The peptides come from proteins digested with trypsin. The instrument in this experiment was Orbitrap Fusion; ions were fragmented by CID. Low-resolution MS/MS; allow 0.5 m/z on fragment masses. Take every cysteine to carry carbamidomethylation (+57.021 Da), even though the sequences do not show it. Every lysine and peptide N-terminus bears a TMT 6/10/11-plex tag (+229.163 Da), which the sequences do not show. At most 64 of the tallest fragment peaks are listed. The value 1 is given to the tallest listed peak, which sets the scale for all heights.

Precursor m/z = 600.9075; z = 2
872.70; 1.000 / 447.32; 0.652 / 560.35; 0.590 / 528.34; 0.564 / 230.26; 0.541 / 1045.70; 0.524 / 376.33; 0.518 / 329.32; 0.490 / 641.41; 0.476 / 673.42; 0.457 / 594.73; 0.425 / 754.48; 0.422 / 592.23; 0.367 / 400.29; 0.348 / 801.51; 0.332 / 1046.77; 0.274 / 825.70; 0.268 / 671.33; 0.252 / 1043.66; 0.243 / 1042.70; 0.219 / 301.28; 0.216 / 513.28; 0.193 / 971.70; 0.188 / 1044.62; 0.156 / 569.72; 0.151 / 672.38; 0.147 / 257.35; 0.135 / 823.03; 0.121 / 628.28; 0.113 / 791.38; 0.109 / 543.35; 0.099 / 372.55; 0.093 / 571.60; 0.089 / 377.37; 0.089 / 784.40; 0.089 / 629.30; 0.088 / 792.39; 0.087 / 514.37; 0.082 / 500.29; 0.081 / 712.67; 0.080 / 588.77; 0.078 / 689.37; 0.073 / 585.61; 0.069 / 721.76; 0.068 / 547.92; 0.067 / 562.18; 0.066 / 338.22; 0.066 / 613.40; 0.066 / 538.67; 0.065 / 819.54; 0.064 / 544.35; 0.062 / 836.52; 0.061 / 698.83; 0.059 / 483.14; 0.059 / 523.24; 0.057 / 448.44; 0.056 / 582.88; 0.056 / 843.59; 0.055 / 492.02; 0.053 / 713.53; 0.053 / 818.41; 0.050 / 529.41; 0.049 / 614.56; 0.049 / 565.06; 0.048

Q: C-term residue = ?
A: Lysine, written K.

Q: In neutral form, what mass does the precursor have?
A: Subtract 1.00728 from the m/z and multiply the result by 2: 1199.800 Da.

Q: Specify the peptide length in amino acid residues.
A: Residue count: 7.

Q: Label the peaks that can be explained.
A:
- y1 +K, 376.33
- y2 +A, 447.32
- y3 +L, 560.35
- y4 +L, 673.42
- y5 +Q, 801.51
- y6 +A, 872.70
- b1 +V, 329.32
- b2 +A, 400.29
- b3 +Q, 528.34
- b4 +L, 641.41
- b5 +L, 754.48
- y3-NH3, 543.35
- a1, 301.28
- a3, 500.29
- a4, 613.40
- precursor-H2O++, 592.23
- y1 13C, 377.37
- y2 13C, 448.44
- b3 13C, 529.41

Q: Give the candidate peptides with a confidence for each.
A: VAQLLAK - 99%